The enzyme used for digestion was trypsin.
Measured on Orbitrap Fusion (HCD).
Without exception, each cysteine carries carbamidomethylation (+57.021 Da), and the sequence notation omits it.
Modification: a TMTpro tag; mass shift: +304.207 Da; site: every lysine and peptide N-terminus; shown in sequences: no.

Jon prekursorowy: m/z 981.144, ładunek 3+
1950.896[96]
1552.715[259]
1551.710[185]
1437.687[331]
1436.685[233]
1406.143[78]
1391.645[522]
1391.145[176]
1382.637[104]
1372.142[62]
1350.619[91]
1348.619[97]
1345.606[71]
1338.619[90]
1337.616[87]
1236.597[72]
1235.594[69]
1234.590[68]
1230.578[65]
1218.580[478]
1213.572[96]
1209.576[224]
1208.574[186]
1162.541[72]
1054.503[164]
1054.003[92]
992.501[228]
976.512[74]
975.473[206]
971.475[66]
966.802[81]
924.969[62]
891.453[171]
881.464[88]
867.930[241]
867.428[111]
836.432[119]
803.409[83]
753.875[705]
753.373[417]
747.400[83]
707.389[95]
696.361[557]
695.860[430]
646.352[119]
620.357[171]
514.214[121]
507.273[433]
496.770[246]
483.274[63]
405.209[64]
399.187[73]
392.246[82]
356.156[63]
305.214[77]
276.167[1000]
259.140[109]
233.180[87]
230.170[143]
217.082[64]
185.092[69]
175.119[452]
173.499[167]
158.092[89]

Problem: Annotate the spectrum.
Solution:
- y1-NH3, 158.092
- y1, 175.119
- internal-PS, 185.092
- internal-SE, 217.082
- y2-NH3, 259.140
- y2, 276.167
- tag ion, 305.214
- b1, 392.246
- internal-PSVD, 399.187
- y3, 405.209
- b6²⁺, 496.770
- b2, 507.273
- internal-PSVDD, 514.214
- b3, 620.357
- y6, 646.352
- b10²⁺, 695.860
- b10²⁺ iso1, 696.361
- b4, 707.389
- y7, 747.400
- b11²⁺, 753.373
- b11²⁺ iso1, 753.875
- b5, 836.432
- b13²⁺, 867.428
- y9, 891.453
- b15²⁺, 975.473
- y10, 992.501
- b17²⁺, 1054.503
- y12, 1208.574
- y23-NH3²⁺, 1209.576
- y13, 1337.616
- y13 iso1, 1338.619
- y14, 1436.685
- y14 iso1, 1437.687
- y15, 1551.710
- y15 iso1, 1552.715

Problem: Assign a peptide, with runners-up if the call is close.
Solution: SDISERPSVDDVESETGSTGALETR (99%)

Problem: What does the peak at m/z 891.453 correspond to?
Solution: m/z 891.453 = y9; the last 9 residues (GSTGALETR), charge 1+.

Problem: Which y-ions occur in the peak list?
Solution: y1, y2, y3, y6, y7, y9, y10, y12, y13, y14 and y15.

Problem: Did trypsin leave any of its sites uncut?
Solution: Zero.